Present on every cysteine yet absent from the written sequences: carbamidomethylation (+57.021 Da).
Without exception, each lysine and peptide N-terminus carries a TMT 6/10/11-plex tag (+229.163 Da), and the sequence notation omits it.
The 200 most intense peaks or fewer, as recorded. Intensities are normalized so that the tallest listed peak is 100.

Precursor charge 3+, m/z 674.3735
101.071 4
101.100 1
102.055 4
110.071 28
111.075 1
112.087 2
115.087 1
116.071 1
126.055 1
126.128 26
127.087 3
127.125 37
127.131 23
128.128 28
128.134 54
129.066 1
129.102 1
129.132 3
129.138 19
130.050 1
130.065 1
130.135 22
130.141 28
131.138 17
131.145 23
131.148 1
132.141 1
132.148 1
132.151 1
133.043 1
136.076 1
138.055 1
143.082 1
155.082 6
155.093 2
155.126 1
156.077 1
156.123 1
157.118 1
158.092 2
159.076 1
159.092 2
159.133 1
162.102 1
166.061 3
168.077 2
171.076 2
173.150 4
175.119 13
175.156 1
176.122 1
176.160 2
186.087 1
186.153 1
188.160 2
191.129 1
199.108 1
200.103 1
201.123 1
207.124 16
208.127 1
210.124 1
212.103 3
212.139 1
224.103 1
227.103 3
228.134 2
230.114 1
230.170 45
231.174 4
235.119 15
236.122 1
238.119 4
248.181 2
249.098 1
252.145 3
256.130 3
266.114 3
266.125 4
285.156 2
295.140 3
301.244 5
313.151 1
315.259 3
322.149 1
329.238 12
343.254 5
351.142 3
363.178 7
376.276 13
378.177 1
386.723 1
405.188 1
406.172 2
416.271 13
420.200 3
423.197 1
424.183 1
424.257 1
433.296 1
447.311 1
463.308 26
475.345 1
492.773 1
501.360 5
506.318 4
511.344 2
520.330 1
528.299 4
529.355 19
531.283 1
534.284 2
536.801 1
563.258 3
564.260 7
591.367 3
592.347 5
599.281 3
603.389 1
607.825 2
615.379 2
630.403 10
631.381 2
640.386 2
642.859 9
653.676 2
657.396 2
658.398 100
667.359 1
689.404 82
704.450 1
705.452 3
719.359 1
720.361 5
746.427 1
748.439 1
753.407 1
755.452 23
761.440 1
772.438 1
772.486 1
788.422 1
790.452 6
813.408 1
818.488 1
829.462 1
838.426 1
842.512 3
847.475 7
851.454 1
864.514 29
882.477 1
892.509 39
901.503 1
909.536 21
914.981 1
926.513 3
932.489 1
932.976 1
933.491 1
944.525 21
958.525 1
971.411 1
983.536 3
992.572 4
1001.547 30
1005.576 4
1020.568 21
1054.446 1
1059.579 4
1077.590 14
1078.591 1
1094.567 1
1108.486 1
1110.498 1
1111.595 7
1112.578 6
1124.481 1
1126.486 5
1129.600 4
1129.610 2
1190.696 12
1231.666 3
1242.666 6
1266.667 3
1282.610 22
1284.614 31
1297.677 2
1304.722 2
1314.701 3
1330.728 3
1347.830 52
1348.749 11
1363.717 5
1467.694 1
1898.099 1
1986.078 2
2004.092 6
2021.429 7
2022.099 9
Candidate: VSLEPHQGPGTPESK [99%]
Modifications: only the fixed ones
Precursor error: -0.4 ppm
Backbone bonds with an ion: 14 of 14
Observed mass: 2020.099 Da
Order taken from the database: none
Fragment ions:
mz,ion
101.071,immonium Q
102.055,immonium E
110.071,immonium H
111.075,immonium H iso1
126.128,reporter
127.087,int GP-CO
127.125,reporter
127.131,reporter
128.128,reporter
128.134,reporter
129.132,reporter
129.138,reporter
130.135,reporter
130.141,reporter
131.138,reporter
131.145,reporter
131.148,reporter
132.141,reporter iso1
132.148,reporter iso1
155.082,int GP
158.092,int QG-CO
159.076,int GT
186.087,int QG
199.108,int TP
201.123,int SL
207.124,int PH-CO
208.127,int PH-CO iso1
212.103,int GPG
227.103,int EP
230.170,cleaved tag
231.174,cleaved tag iso1
235.119,int PH
236.122,int PH iso1
238.119,int PGT-H2O
256.130,int PGT
266.125,int HQ
301.244,a1
313.151,int GPGT
329.238,b1
363.178,int PHQ
376.276,y1
386.723,y5-H2O^2
416.271,b2
420.200,int PHQG
463.308,y2
501.360,a3
511.344,b3-H2O
529.355,b3
592.347,y3
607.825,b10-NH3^2
630.403,a4
640.386,b4-H2O
658.398,b4
689.404,y4
755.452,b5
772.438,y5-H2O
790.452,y5
829.462,y6-H2O
838.426,y14-NH3^2
847.475,y6
864.514,a6
892.509,b6
926.513,y7-H2O
944.525,y7
983.536,y8-H2O
992.572,a7
1001.547,y8
1020.568,b7
1059.579,b8-H2O
1077.590,b8
1078.591,b8 iso1
1111.595,y9-H2O
1112.578,y9-NH3
1129.600,y9
1231.666,b10
1266.667,y10
1314.701,b11-H2O
1363.717,y11

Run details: The sample analysed here came from Homo sapiens. Pilot study mapping proteome and phosphoproteome changes in Barrett's esophagus lesions versus paired adjacent normal squamous tissue and biopsies from non-Barrett's patients. Two cohorts of ten biopsies each (discovery, deeply fractionated; validation, shallow) were TMT-multiplexed, with phosphopeptide enrichment. The sample: material: esophageal biopsy; multiplexed: Barrett's esophagus, paired adjacent normal and non-Barrett's control biopsies. The peptides result from digestion with trypsin. Data acquired on Q Exactive HF-X. Fragment peaks have been charge-reduced to 1+ wherever their charge could be determined.